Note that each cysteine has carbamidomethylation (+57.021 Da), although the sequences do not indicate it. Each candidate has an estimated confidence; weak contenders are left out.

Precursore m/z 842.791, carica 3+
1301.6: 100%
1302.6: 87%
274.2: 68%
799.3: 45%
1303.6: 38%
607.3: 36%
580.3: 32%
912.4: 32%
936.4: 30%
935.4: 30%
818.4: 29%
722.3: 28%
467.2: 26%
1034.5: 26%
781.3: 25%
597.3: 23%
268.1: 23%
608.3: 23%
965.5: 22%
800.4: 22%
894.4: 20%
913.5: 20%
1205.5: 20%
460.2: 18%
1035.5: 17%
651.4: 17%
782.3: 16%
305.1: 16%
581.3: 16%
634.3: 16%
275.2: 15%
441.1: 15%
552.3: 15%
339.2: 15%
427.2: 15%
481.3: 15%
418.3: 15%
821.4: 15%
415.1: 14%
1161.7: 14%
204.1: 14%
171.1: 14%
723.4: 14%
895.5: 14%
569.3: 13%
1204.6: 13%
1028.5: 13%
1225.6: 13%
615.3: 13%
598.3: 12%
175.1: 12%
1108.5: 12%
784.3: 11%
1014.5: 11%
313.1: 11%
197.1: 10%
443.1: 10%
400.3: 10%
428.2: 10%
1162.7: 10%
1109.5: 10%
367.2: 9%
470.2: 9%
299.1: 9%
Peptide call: QGIQGISDIITVPGLVNVDFADVR
Estimated confidence: firm, 99%
PTMs: none
Molecular formula: C112H184N30O36
Calculated monoisotopic mass: 2525.3490 Da
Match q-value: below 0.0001
Species: Trichodesmium erythraeum
Residues the ladder does not order: Q1-I3, G5-I6, S7-D8, I10-V12, G14-L15, A21-D22
Fragment matches:
- 175.1: y1 +R
- 274.2: y2 +V
- 460.2: y4 +AD
- 607.3: y5 +F
- 722.3: y6 +D
- 821.4: y7 +V
- 935.4: y8 +N
- 1034.5: y9 +V
- 1204.6: y11 +GL
- 1301.6: y12 +P
- 651.4: y12++
- 965.5: y18++
- 299.1: b3 +QGI
- 427.2: b4 +Q
- 597.3: b6 +GI
- 799.3: b8 +SD
- 912.4: b9 +I
- 1225.6: b12 +ITV
- 467.2: b5-NH3
- 580.3: b6-NH3
- 781.3: b8-H2O
- 894.4: b9-H2O
- 1108.5: b11-H2O
- 569.3: a6
- 581.3: b6-NH3 13C
- 598.3: b6 13C
- 723.4: y6 13C
- 800.4: b8 13C
- 913.5: b9 13C
- 1035.5: y9 13C
- 1109.5: b11-H2O 13C
- 1302.6: y12 13C

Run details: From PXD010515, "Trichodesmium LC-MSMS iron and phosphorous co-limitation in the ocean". The biological material was derived from Trichodesmium erythraeum IMS101. Conditions of this sample: strain: IMS101. Enzyme: trypsin. Note that the instrument was Orbitrap Fusion. Fragment masses are of low resolution, good to about 0.5 m/z.